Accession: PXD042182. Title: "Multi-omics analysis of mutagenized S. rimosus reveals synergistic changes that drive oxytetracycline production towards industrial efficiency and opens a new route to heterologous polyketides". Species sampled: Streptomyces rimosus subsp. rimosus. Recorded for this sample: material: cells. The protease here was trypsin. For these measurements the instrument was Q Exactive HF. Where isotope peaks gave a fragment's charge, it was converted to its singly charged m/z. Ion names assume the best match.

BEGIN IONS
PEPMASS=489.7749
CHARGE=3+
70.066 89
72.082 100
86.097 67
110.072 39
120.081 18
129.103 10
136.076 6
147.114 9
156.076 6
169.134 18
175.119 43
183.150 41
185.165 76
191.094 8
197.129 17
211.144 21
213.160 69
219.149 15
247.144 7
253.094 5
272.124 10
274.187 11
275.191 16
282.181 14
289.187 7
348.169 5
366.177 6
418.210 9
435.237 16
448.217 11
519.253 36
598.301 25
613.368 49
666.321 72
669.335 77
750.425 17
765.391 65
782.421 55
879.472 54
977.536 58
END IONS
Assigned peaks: no assignments
Candidate sequences: not identified
Neutral mass: 1466.303 Da